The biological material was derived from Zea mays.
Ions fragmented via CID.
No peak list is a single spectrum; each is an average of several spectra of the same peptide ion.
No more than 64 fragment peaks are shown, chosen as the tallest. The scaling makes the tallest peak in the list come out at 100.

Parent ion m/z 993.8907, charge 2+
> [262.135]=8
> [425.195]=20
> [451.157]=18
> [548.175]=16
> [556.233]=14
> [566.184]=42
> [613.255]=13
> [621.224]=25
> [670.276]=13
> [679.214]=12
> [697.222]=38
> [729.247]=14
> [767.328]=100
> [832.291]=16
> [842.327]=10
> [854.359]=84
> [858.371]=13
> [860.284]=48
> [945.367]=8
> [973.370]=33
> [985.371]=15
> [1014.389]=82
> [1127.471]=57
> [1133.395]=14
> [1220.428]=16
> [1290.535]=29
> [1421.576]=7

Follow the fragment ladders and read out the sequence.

Neutral mass 1985.767 Da (precursor m/z 993.8907, 2+).

y-ion series, C-terminus onward, starting at 19.018 (water plus a proton):
y2 262.135: +243.117 = tentatively D + K, or G + W, or R + S, order unknown
y3 425.195: +163.060 = Y
y4 556.233: +131.038 = M
y5 613.255: +57.022 = G
y6 670.276: +57.021 = G
y7 767.328: +97.052 = P
y8 854.359: +87.031 = S
y? 1014.389: +160.030 = tentatively C + G, order unknown
y? 1127.471: +113.082 = L/I
y? 1290.535: +163.064 = Y
y? 1421.576: +131.041 = M
The gap from the last y ion to the whole peptide (MH+) is 565.20, which corresponds to unidentified residues

We read the b series from the N-terminus, starting from a proton (1.007):
b? 451.157: +450.150 = unidentified residues
b? 566.184: +115.027 = D
b? 697.222: +131.038 = M
b? 860.284: +163.062 = Y
b? 973.370: +113.086 = L/I
b? 1133.395: +160.025 = tentatively C + G, order unknown
b? 1220.428: +87.033 = S

So far the sequence reads <450.150>DMYL<160.025>SPGGMY<243.117>, with masses in place of the unread parts. Each L may be isoleucine.

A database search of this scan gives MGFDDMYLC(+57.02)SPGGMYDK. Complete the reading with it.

MGFD accounts for the 450.150 gap (calc. 450.157).
C(+57.02) accounts for the 160.025 gap (calc. 160.031).
DK accounts for the 243.117 gap (calc. 243.122).
The peptide's calculated mass is 1985.767 Da.

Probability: 0.99
Fragment ions: 262.135 -> y2; 425.195 -> y3; 451.157 -> b4; 548.175 -> b5-H2O; 556.233 -> y4; 566.184 -> b5; 613.255 -> y5; 621.224 -> internal PGGMYD; 670.276 -> y6; 679.214 -> b6-H2O; 697.222 -> b6; 767.328 -> y7; 832.291 -> a7; 854.359 -> y8; 860.284 -> b7; 945.367 -> a8; 973.370 -> b8; 985.371 -> parent-NH3 2+; 1014.389 -> y9; 1127.471 -> y10; 1133.395 -> b9; 1220.428 -> b10; 1290.535 -> y11; 1421.576 -> y12